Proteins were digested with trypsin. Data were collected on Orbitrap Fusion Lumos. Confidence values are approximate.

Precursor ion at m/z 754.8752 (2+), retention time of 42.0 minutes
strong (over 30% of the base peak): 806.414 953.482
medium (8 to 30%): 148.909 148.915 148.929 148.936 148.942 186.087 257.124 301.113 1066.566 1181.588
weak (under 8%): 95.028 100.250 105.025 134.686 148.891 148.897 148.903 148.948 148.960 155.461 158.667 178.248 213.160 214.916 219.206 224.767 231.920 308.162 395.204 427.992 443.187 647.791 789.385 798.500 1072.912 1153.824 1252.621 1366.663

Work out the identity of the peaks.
{"y3 +YGR": 395.204, "y7": 806.414, "y8 +F": 953.482, "y9 +L": 1066.566, "y10 +D": 1181.588, "y11 +A": 1252.621, "y12 +N": 1366.663, "b3 +AAN": 257.124, "b5 +AD": 443.187, "y7-17": 789.385, "int(AN)": 186.087, "int(NAD)": 301.113}

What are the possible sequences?
AANADLFPNSIYGR
ID confidence: firm, 99%

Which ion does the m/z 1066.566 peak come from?
m/z 1066.566 represents y9, namely the last 9 residues (LFPNSIYGR), charge 1+.

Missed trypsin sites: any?
Missed sites: 0.